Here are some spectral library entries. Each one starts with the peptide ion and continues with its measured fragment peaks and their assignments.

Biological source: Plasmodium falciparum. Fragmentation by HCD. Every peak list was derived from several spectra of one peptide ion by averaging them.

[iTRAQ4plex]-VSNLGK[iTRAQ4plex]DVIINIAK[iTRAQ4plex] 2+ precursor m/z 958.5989
(110.071 27)
(136.076 15)
(145.108 42) [whole tag]
(145.113 17)
(173.521 13)
(175.119 24)
(228.183 15)
(244.179 13) [b1]
(291.216 100) [y1]
(362.253 78) [y2]
(445.254 40) [b3]
(458.311 19) [y3-NH3]
(473.249 16)
(475.337 24) [y3]
(501.797 17) [b7++]
(517.275 71)
(551.330 31) [b8++]
(558.338 31) [b4]
(571.386 14)
(589.381 49) [y4]
(607.873 26) [b9++]
(664.416 16) [b10++]
(702.465 30) [y5]
(721.437 49) [b11++]
(727.412 23)
(728.416 50)
(813.507 13)
(815.550 16) [y6]
(837.016 15) [y13++]
(841.500 28)
(887.560 20) [b6]
(949.599 28) [p-H2O++]
(950.094 44) [p-NH3++]
(1002.586 51) [b7]
(1029.648 14) [y8]
(1101.656 32) [b8]
(1214.739 28) [b9]
(1327.831 19) [b10]
(1358.864 16) [y10]
(1441.863 13) [b11]
Assignment confidence: 99%

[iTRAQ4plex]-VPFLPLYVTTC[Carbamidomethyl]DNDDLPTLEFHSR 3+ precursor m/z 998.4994
(110.072 17) [immonium H]
(133.043 10) [immonium C(cam)]
(136.076 55) [immonium Y]
(145.108 38) [whole tag]
(175.119 13) [y1]
(183.150 18) [int. LP-CO]
(199.108 7) [int. PT]
(211.145 30) [int. LP]
(216.182 19) [a1]
(217.134 21) [int. PF-CO]
(244.178 39) [b1]
(245.129 35) [int. PF]
(262.151 14) [y2]
(291.215 26)
(349.722 15)
(358.213 22) [int. PFL]
(374.208 27) [int. PLY]
(388.268 22)
(399.211 20) [y3]
(404.300 9)
(455.266 7) [int. PFLP]
(460.305 11) [a3]
(473.277 10) [int. PLYV]
(488.300 60) [b3]
(493.757 13) [y8++]
(546.279 43) [y4]
(568.350 11) [int. PFLPL]
(573.390 25) [a4]
(601.384 100) [b4]
(620.163 7)
(675.321 27) [y5]
(731.414 9) [int. PFLPLY]
(788.406 17) [y6]
(811.522 43) [b6]
(889.454 15) [y7]
(969.485 9) [y8-NH3]
(974.587 13) [b7]
(986.507 81) [y8]
(1099.592 22) [y9]
(1214.618 10) [y10]
Assignment confidence: 99%

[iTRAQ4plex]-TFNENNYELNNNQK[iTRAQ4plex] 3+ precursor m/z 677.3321
(102.055 14) [immonium E]
(110.072 22)
(129.103 10)
(133.061 10)
(136.076 100) [immonium Y]
(145.109 21) [whole tag]
(175.120 10)
(184.073 11)
(212.068 16)
(226.083 8)
(228.135 9) [int. LN]
(228.183 12)
(229.094 20) [int. NN]
(230.079 12)
(246.158 10) [b1]
(259.154 8)
(291.216 68) [y1]
(372.238 8)
(393.227 10) [b2]
(402.248 18) [y2-NH3]
(405.260 11)
(419.276 12) [y2]
(432.704 10)
(507.271 21) [b3]
(514.236 8)
(533.319 17) [y3]
(629.346 10) [y4-H2O]
(630.336 8) [y4-NH3]
(636.314 24) [b4]
(647.362 16) [y4]
(744.379 14) [y5-NH3]
(750.357 20) [b5]
(761.407 22) [y5]
(847.374 10) [b6-NH3]
(857.465 10) [y6-NH3]
(864.401 41) [b6]
(874.492 15) [y6]
(1027.465 8) [b7]
(1156.509 9) [b8]
(1157.505 10) [b8 isotope]
Assignment confidence: 99%

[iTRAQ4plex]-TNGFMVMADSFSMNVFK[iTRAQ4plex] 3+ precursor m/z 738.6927
(110.072 34)
(127.087 16)
(129.102 9)
(136.076 8)
(145.108 17) [whole tag]
(207.113 8)
(209.104 6)
(217.134 8)
(227.103 8)
(228.182 8)
(291.215 100) [y1]
(301.199 6)
(333.123 6) [int. SMN]
(340.199 8)
(356.145 8)
(359.172 10)
(362.200 9)
(374.179 7)
(374.253 7)
(388.268 30)
(392.263 9)
(417.222 10) [b3]
(438.284 57) [y2]
(441.224 8)
(462.284 9)
(464.244 15)
(464.746 20)
(487.264 6)
(536.296 19) [a4]
(537.352 11) [y3]
(564.291 46) [b4]
(651.396 12) [y4]
(667.334 9) [a5]
(667.391 6)
(695.331 59) [b5]
(703.339 12)
(782.438 6) [y5]
(794.400 44) [b6]
(869.468 10) [y6]
(925.439 9) [b7]
Assignment confidence: 99%

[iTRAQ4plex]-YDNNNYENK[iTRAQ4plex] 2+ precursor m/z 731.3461
(110.072 42)
(129.103 36)
(133.061 16)
(136.062 23)
(136.076 26) [immonium Y]
(145.108 59) [whole tag]
(147.113 17)
(152.057 18)
(175.120 22)
(184.072 26)
(185.057 15)
(200.140 17)
(212.068 40)
(228.183 26)
(229.094 44) [int. NN]
(230.078 32) [int. DN]
(259.154 22)
(261.157 15)
(291.216 100) [y1]
(309.085 18)
(326.111 19)
(388.233 29) [y2-NH3]
(402.230 27)
(402.726 22)
(405.260 84) [y2]
(423.201 32) [b2]
(451.764 15)
(516.294 20) [y3-H2O]
(534.303 40) [y3]
(537.244 15) [b3]
(651.287 18) [b4]
(678.805 16)
(691.797 37)
(697.369 17) [y4]
(700.309 22)
(722.835 46) [p-NH3++]
(765.331 23) [b5]
(1039.504 16) [y7]
(1154.530 15) [y8]
(1317.586 27)
Assignment confidence: 99%

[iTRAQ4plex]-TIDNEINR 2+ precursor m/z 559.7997
(136.076 4)
(145.108 27) [whole tag]
(157.072 3)
(158.093 8) [y1-NH3]
(163.119 3)
(175.119 43) [y1]
(218.162 29) [a1]
(230.077 4) [int. DN]
(246.158 32) [b1]
(255.109 7)
(272.136 16) [y2-NH3]
(289.163 7) [y2]
(291.216 24)
(350.719 4)
(359.120 7) [int. DNE]
(359.242 8) [b2]
(385.220 5) [y3-NH3]
(402.247 27) [y3]
(404.300 5)
(474.269 42) [b3]
(531.290 10) [y4]
(537.787 7)
(549.794 4)
(550.795 14) [p-H2O++]
(551.288 17) [p-NH3++]
(573.253 6)
(588.312 16) [b4]
(628.307 10) [y5-NH3]
(645.333 86) [y5]
(689.359 6) [a5]
(699.345 3) [b5-H2O]
(717.355 33) [b5]
(743.335 4) [y6-NH3]
(760.360 32) [y6]
(830.441 7) [b6]
(873.444 40) [y7]
(930.462 8)
(956.479 6)
(957.471 8)
(974.492 100)
Assignment confidence: 99%